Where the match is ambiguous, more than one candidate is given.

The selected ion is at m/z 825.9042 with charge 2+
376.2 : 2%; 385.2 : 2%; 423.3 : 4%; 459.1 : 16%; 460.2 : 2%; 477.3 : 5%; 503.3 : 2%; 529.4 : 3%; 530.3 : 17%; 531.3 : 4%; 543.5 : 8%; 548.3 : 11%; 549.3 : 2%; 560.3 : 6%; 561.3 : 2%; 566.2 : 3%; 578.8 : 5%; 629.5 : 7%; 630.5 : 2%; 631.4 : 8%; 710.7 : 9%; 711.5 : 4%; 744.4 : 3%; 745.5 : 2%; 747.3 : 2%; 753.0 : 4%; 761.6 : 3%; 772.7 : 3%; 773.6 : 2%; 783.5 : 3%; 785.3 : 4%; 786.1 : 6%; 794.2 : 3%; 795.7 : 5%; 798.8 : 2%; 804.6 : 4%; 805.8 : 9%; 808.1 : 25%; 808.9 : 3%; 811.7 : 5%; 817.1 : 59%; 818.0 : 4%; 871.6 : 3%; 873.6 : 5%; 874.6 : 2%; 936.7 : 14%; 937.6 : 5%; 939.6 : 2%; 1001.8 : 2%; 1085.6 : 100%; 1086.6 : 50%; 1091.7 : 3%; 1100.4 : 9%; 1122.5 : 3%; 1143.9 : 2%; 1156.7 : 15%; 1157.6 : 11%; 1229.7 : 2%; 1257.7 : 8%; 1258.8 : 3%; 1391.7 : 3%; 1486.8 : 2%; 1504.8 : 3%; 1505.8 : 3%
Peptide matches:
- ETYTAPDEIAHYIK	almost certain, 99%
Formula: C75H111N17O25
Calculated mass: 1649.7937 Da
Precursor mass error: +0.1 ppm
Share of listed intensity explained: 63%
Bonds covered: 10 of 13
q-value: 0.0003
Protein: Surfactin synthase subunit 2 (srfAB, Q04747)
Protein positions: 1712-1725
Organism: Bacillus subtilis
Neutral mass: 1649.794 Da
Peak assignments: 376.2 is b3-H2O | 423.3 is y3 | 477.3 is b4-H2O | 543.5 is y9^2 | 548.3 is b5-H2O | 560.3 is y4 | 561.3 is y4 iso1 | 566.2 is b5 | 578.8 is y10^2 | 629.5 is y11^2 | 631.4 is y5 | 710.7 is y12^2 | 744.4 is y6 | 817.1 is p-H2O^2 | 873.6 is y7 | 874.6 is y7 iso1 | 1085.6 is y9 | 1086.6 is y9 iso1 | 1091.7 is b10 | 1156.7 is y10 | 1157.6 is y10 iso1 | 1257.7 is y11 | 1258.8 is y11 iso1 | 1391.7 is b12 | 1486.8 is b13-H2O

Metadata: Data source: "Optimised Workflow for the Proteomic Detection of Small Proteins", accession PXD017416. The specimen is from Bacillus subtilis subsp. subtilis str. 168. Sample conditions: strain: 168 trp+; material: cells; extract: Lys-C digest; method: LTQ Orbitrap Elite, CID. Ion dissociation was performed by CID. Fragment tolerance: 0.5 m/z.